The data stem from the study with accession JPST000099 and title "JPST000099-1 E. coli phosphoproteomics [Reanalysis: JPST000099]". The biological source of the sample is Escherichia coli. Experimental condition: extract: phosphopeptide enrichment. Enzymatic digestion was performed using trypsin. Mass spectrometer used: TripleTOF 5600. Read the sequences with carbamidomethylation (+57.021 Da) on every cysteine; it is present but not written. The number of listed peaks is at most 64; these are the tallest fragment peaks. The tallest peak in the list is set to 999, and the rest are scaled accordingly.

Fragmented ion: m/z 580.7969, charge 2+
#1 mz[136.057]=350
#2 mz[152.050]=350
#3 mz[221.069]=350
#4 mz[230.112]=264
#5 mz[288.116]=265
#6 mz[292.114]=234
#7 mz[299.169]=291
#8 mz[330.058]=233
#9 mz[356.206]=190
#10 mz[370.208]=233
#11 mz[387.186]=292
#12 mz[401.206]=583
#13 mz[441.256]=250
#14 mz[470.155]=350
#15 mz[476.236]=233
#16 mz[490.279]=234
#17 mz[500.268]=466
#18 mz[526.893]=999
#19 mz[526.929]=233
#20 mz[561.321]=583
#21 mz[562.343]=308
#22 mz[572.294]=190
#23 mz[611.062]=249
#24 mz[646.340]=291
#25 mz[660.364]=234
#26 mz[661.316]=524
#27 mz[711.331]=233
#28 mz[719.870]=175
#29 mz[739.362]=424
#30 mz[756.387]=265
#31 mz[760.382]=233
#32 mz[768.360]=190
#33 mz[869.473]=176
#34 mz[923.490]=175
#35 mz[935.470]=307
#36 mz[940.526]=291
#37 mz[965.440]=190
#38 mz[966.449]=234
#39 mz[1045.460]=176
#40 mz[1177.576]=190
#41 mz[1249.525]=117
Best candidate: GTEIVANAIADS
Confidence in the match: 99%
Also possible: n/a
Modifications: none
Elemental formula: C48H81N13O20
Precursor mass error: +6.2 ppm
Matched intensity: 39%
Bonds covered: 7 of 11
Protein match: Phosphoglycerate kinase (pgk, Q8XD03)
Taxon: Escherichia coli
Observed mass: 1159.579 Da
Order not shown by the fragments: G1-E3, A6-N7, D11-S12
Fragment ions: [(288.116, "b3"), (292.114, "y3"), (299.169, "internal NAI"), (370.208, "internal ANAI"), (387.186, "y4-H2O"), (401.206, "b4"), (476.236, "y5"), (500.268, "b5"), (661.316, "y7"), (739.362, "b8-NH3"), (756.387, "b8"), (760.382, "y8"), (869.473, "b9"), (923.490, "b10-NH3"), (940.526, "b10")]